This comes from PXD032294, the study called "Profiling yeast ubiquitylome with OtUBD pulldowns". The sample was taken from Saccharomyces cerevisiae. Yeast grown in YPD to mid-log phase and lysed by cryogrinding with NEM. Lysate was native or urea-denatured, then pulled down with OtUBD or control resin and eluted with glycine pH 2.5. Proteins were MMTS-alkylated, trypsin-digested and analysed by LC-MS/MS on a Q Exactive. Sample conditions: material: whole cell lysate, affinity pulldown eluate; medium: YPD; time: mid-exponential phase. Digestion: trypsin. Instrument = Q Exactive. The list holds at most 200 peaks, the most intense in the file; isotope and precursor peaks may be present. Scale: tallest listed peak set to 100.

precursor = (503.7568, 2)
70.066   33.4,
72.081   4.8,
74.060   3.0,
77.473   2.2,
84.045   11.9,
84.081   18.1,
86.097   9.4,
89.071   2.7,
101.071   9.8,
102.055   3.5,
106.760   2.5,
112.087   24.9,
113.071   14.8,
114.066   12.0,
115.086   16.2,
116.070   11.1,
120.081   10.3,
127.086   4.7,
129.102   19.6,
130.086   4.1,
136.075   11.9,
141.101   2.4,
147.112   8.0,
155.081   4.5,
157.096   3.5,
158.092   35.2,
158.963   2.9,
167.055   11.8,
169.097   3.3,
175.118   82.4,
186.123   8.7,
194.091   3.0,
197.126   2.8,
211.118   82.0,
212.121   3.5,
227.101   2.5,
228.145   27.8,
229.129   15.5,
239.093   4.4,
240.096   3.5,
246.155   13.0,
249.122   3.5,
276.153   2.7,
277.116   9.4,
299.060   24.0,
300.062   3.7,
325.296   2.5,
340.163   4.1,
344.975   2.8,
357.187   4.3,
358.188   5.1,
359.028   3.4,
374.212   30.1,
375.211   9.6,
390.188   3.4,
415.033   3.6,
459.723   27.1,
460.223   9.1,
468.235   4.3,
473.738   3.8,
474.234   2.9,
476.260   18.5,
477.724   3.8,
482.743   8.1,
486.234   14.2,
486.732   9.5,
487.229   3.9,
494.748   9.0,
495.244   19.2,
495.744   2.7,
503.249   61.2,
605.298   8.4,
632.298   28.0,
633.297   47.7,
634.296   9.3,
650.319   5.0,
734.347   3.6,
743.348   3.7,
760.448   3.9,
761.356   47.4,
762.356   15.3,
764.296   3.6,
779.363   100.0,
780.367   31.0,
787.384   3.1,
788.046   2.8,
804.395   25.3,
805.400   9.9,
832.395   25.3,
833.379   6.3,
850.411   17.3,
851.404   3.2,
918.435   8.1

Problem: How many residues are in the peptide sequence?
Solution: Peptide length = 8 residues.

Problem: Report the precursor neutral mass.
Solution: By the relation M = (m/z − 1.00728) × 2, M is 1005.499 Da.

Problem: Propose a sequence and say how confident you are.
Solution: ARFEEQAR (high)

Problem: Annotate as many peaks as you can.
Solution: 175.118 y(1)+; 246.155 y(2)+; 374.212 y(3)+; 632.298 y(5)+; 779.363 y(6)+; 390.188 y(6)++; 468.235 y(7)++; 228.145 b(2)+; 633.297 b(5)+; 761.356 b(6)+; 832.395 b(7)+; 158.092 y(1)-NH3+; 229.129 y(2)-NH3+; 357.187 y(3)-NH3+; 486.234 y(4)-NH3+; 918.435 y(7)-NH3+; 459.723 y(7)-NH3++; 211.118 b(2)-NH3+; 358.188 b(3)-NH3+; 743.348 b(6)-H2O+; 605.298 a(5)+; 804.395 a(7)+; 494.748 prec-H2O++; 495.244 prec-NH3++; 249.122 int. FE-CO; 277.116 int. FE; 84.045 imm. E-H2O; 101.071 imm. Q; 102.055 imm. E; 112.087 imm. R-NH3; 120.081 imm. F; 212.121 b(2)-NH3+ 13C; 460.223 y(7)-NH3++ 13C; 495.744 prec-NH3++ 13C; 634.296 b(5)+ 13C; 762.356 b(6)+ 13C; 780.367 y(6)+ 13C; 805.400 a(7)+ 13C